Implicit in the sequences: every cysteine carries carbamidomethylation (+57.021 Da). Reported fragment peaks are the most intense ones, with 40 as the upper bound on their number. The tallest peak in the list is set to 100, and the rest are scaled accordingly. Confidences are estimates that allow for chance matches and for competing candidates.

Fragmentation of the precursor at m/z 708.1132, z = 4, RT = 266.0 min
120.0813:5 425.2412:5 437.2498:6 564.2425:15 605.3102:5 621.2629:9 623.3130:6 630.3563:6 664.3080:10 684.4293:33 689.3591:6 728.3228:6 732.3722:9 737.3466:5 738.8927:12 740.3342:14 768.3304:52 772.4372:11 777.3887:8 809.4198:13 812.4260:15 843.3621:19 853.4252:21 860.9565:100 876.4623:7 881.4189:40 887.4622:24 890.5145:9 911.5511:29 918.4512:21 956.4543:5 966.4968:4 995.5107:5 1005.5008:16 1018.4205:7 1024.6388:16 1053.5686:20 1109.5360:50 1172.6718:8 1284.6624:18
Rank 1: RYEN[Deamidated]GFILDPFVLRPSDSVADVYR (strong, 95%)
Mass error: +3.7 ppm
Backbone bonds with an ion: 11 of 23
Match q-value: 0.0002
Protein match: Inosine-5'-monophosphate dehydrogenase (Q4VRV8)
Residues: 97-120
Protein's organism: Toxoplasma gondii
Measured neutral mass: 2828.424 Da
Fragment annotation: 120.0813 immonium F | 437.2498 y3 | 564.2425 b4 | 605.3102 y5-H2O | 621.2629 b5 | 623.3130 y5 | 689.3591 y12^2+ | 738.8927 y13^2+ | 740.3342 a6 | 768.3304 b6 | 809.4198 y7 | 812.4260 y14^2+ | 853.4252 a7 | 860.9565 y15^2+ | 881.4189 b7 | 966.4968 y17-NH3^2+ | 1109.5360 b9

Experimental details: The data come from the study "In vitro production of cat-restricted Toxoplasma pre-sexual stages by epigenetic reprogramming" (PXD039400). Species in the dataset: Homo sapiens and Toxoplasma gondii RH. The sample: strain: RH AP2XII-1 mAID / AP2XI-2 mAID; material: infected human foreskin fibroblast cells; genotype: AP2XII-1 and AP2XI-2 conditional double knockdown (auxin-inducible degron); treatment: indole-3-acetic acid (AP2 depletion); time: 48 h; medium: DMEM with 10% fetal bovine serum. Proteins were subjected to digestion with trypsin. Spectra from Q Exactive HF.